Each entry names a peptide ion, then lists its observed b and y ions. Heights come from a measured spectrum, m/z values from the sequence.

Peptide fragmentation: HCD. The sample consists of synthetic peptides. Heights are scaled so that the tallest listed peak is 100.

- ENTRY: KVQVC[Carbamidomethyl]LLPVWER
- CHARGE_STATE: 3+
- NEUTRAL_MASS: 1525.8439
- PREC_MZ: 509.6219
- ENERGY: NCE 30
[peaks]
m/z=175.119, I=5 [y1]
m/z=304.162, I=1 [y2]
m/z=308.168, I=9 [b5++]
m/z=343.685, I=21 [y5++]
m/z=356.229, I=2 [b3]
m/z=364.710, I=2 [b6++]
m/z=400.227, I=1 [y6++]
m/z=455.298, I=6 [b4]
m/z=490.241, I=16 [y3]
m/z=589.309, I=10 [y4]
m/z=615.328, I=20 [b5]
m/z=686.362, I=100 [y5]
m/z=728.412, I=40 [b6]
m/z=799.446, I=2 [y6]
m/z=841.496, I=7 [b7]
m/z=912.530, I=1 [y7]

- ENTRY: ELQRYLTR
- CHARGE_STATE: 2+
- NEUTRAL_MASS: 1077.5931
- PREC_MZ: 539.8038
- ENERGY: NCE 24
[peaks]
m/z=175.119, I=56 [y1]
m/z=276.167, I=9 [y2]
m/z=389.251, I=11 [y3]
m/z=475.283, I=100 [y7++]
m/z=552.314, I=27 [y4]
m/z=803.441, I=19 [b6]
m/z=904.489, I=46 [b7]

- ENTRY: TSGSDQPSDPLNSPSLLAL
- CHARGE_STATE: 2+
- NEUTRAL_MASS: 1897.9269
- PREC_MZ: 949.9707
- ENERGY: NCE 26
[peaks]
m/z=132.102, I=4 [y1]
m/z=189.087, I=4 [b2]
m/z=203.139, I=16 [y2]
m/z=246.108, I=2 [b3]
m/z=316.223, I=12 [y3]
m/z=333.140, I=6 [b4]
m/z=448.167, I=18 [b5]
m/z=576.226, I=100 [b6]
m/z=613.392, I=36 [y6]
m/z=673.279, I=3 [b7]
m/z=700.424, I=18 [y7]
m/z=760.311, I=10 [b8]
m/z=814.467, I=4 [y8]
m/z=875.338, I=71 [b9]
m/z=972.391, I=2 [b10]
m/z=1024.604, I=45 [y10]
m/z=1085.475, I=28 [b11]
m/z=1139.631, I=5 [y11]
m/z=1199.517, I=34 [b12]
m/z=1286.550, I=56 [b13]
m/z=1323.715, I=43 [y13]
m/z=1470.634, I=15 [b15]
m/z=1583.718, I=20 [b16]
m/z=1696.802, I=2 [b17]

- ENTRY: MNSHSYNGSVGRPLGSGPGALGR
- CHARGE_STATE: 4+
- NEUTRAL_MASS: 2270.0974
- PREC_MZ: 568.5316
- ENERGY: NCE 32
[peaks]
m/z=175.119, I=18 [y1]
m/z=232.140, I=14 [y2]
m/z=246.091, I=5 [b2]
m/z=285.672, I=64 [y6++]
m/z=314.182, I=8 [y7++]
m/z=345.224, I=23 [y3]
m/z=416.262, I=23 [y4]
m/z=417.664, I=3 [b7++]
m/z=446.174, I=3 [b8++]
m/z=463.211, I=2 [b13+++]
m/z=470.182, I=8 [b4]
m/z=473.283, I=85 [y5]
m/z=491.277, I=4 [y11++]
m/z=557.214, I=7 [b5]
m/z=570.336, I=32 [y6]
m/z=597.839, I=100 [y13++]
m/z=619.288, I=4 [b19+++]
m/z=627.357, I=10 [y7]
m/z=645.786, I=5 [b12++]
m/z=647.001, I=8 [y20+++]
m/z=647.373, I=72 [y14++]
m/z=676.012, I=3 [y21+++]
m/z=690.889, I=36 [y15++]
m/z=694.312, I=3 [b13++]
m/z=714.026, I=13 [y22+++]
m/z=719.400, I=54 [y16++]
m/z=720.277, I=6 [b6]
m/z=750.854, I=5 [b14++]
m/z=776.421, I=17 [y17++]
m/z=779.365, I=6 [b15++]
m/z=822.881, I=6 [b16++]
m/z=851.392, I=23 [b17++]
m/z=857.953, I=12 [y18++]
m/z=884.495, I=2 [y10]
m/z=891.341, I=5 [b8]
m/z=901.469, I=23 [y19++]
m/z=928.429, I=5 [b19++]
m/z=978.373, I=6 [b9]
m/z=981.548, I=13 [y11]

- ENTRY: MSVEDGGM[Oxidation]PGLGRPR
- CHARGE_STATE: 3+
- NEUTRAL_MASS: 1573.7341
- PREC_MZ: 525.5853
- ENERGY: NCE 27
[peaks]
m/z=175.119, I=1 [y1]
m/z=219.080, I=20 [b2]
m/z=272.172, I=2 [y2]
m/z=318.148, I=4 [b3]
m/z=376.730, I=5 [y7++]
m/z=447.191, I=3 [b4]
m/z=450.248, I=1 [y8++]
m/z=478.758, I=3 [y9++]
m/z=507.269, I=38 [y10++]
m/z=562.218, I=1 [b5]
m/z=564.783, I=66 [y11++]
m/z=629.304, I=100 [y12++]
m/z=678.838, I=69 [y13++]
m/z=722.354, I=82 [y14++]
m/z=752.453, I=1 [y7]

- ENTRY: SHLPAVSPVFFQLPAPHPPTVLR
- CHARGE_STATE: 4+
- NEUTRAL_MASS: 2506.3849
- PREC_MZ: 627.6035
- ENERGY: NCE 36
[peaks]
m/z=175.119, I=11 [y1]
m/z=225.098, I=24 [b2]
m/z=338.182, I=42 [b3]
m/z=341.716, I=12 [y6++]
m/z=395.216, I=9 [b8++]
m/z=410.245, I=8 [y7++]
m/z=458.772, I=22 [y8++]
m/z=506.272, I=10 [b5]
m/z=542.817, I=34 [y10++]
m/z=585.372, I=8 [y5]
m/z=599.359, I=17 [y11++]
m/z=605.341, I=12 [b6]
m/z=609.330, I=2 [b17+++]
m/z=682.425, I=100 [y6]
m/z=692.373, I=15 [b7]
m/z=736.922, I=7 [y13++]
m/z=810.456, I=7 [y14++]
m/z=819.484, I=8 [y7]
m/z=888.494, I=17 [b9]
m/z=908.517, I=2 [y16++]
m/z=916.536, I=26 [y8]
m/z=987.573, I=7 [y9]
m/z=1035.562, I=3 [b10]
m/z=1084.626, I=52 [y10]
m/z=1085.612, I=14 [y20++]
m/z=1182.631, I=2 [b11]
m/z=1197.710, I=3 [y11]

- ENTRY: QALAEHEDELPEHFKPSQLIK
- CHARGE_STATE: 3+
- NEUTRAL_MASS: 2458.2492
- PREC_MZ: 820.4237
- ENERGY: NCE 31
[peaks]
m/z=147.113, I=66 [y1]
m/z=187.144, I=5 [y3++]
m/z=200.103, I=61 [b2]
m/z=260.197, I=41 [y2]
m/z=313.187, I=55 [b3]
m/z=373.281, I=16 [y3]
m/z=384.224, I=10 [b4]
m/z=512.223, I=5 [b9++]
m/z=549.327, I=59 [y9++]
m/z=650.326, I=20 [b6]
m/z=662.375, I=69 [y11++]
m/z=685.424, I=100 [y6]
m/z=718.917, I=11 [y12++]
m/z=779.368, I=14 [b7]
m/z=813.519, I=61 [y7]
m/z=823.876, I=7 [b14++]
m/z=840.951, I=16 [y14++]
m/z=887.923, I=6 [b15++]
m/z=894.395, I=8 [b8]
m/z=905.473, I=29 [y15++]
m/z=960.588, I=61 [y8]
m/z=974.002, I=48 [y16++]
m/z=1023.438, I=15 [b9]
m/z=1038.523, I=19 [y17++]
m/z=1043.995, I=6 [b18++]
m/z=1074.042, I=29 [y18++]
m/z=1097.647, I=19 [y9]
m/z=1100.537, I=10 [b19++]
m/z=1130.584, I=24 [y19++]
m/z=1136.522, I=21 [b10]
m/z=1226.689, I=10 [y10]
m/z=1323.742, I=46 [y11]
m/z=1362.617, I=11 [b12]
m/z=1565.869, I=5 [y13]